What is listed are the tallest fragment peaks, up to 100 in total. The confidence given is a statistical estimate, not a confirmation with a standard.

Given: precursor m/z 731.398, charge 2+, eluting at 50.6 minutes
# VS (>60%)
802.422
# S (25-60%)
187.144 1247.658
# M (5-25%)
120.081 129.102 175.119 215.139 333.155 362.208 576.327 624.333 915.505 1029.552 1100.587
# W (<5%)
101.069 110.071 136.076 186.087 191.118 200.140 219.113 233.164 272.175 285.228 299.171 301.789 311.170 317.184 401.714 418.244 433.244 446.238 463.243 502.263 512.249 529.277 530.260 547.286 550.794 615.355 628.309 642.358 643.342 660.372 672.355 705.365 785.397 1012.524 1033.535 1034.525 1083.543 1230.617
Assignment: TIFANLPEIC[+57.0215]KR, 0.99
Formula: C65H108N18O18S
Calculated monoisotopic mass: 1460.7810 Da
Backbone bonds with an ion: 9 of 11
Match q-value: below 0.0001
From protein: Translation initiation factor IF2/IF5 domain-containing protein (SMACR_07512, A0A8S8ZUL0)
Protein positions: 210-221
Taxon: Sordaria macrospora
Precursor neutral mass: 1460.781 Da
Order not shown by the fragments: T1-I2, C10-K11
Peak annotations:
mz,ion
120.081,immonium F
175.119,y1
186.087,int(AN)
187.144,a2
191.118,int(FA-CO)
215.139,b2
219.113,int(FA)
299.171,int(ANL)
333.155,int(FAN)
362.208,b3
401.714,y6²⁺
433.244,b4
446.238,int(IFAN)
463.243,y3
529.277,b5-H2O
530.260,b5-NH3
547.286,b5
550.794,y9²⁺
576.327,y4
624.333,y10²⁺
628.309,int(PEIC[+57.0215]K)
642.358,b6-H2O
643.342,b6-NH3
660.372,b6
672.355,y11-NH3²⁺
705.365,y5
785.397,y6-NH3
802.422,y6
915.505,y7
1012.524,y8-NH3
1029.552,y8
1100.587,y9
1230.617,y10-NH3
1247.658,y10

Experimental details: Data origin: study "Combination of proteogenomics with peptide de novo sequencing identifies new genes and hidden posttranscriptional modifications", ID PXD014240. Sample source (organism): Sordaria macrospora. Sample details: strain: R19027 (wild type); genotype: wild type; genome: PRJNA391581; material: mycelium; time: 7 days; medium: BMM liquid medium; method: trypsin digestion, pH 8. Protease for the digest: trypsin.